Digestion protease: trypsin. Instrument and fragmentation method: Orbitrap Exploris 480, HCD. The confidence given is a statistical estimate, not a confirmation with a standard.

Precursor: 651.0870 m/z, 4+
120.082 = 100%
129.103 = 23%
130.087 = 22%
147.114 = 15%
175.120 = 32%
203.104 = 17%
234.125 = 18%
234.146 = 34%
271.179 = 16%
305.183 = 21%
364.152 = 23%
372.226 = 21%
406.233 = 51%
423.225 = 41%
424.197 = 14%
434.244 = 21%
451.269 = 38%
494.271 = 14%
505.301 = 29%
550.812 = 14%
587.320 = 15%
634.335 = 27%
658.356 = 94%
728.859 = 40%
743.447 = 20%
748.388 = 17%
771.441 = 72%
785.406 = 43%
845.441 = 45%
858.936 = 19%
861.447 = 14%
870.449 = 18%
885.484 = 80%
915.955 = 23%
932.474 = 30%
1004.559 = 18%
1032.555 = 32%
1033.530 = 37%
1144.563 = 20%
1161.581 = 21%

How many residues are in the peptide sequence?
Length: 24 residues.

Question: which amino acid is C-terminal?
Lysine, symbol K.

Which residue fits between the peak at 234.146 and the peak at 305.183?
It works out to 71.037, which fits alanine (A) (residue mass 71.037).

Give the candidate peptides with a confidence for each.
TTLRDAINFISAHQTSPNEVTASK
How sure: 99%

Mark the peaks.
immonium F	120.082
y(1)-H2O	129.103
y(1)-NH3	130.087
y(1)	147.114
b(2)	203.104
y(2)	234.146
y(3)	305.183
y(4)	406.233
y(8)^2	423.225
int. SAHQ	424.197
b(8)-H2O^2	434.244
y(5)	505.301
b(5)	587.320
b(6)	658.356
y(14)^2	728.859
a(7)	743.447
y(7)	748.388
b(7)	771.441
y(15)^2	785.406
y(8)	845.441
y(16)^2	858.936
b(16)-NH3^2	870.449
b(8)	885.484
y(17)^2	915.955
y(9)	932.474
a(9)	1004.559
b(9)	1032.555
y(10)	1033.530
y(11)-NH3	1144.563
y(11)	1161.581

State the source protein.
Protein NDUFAF4 homolog (LOC113507543, A0A7E5WZ97), residues 126 to 149; the same sequence is also encoded elsewhere (other genes: 1).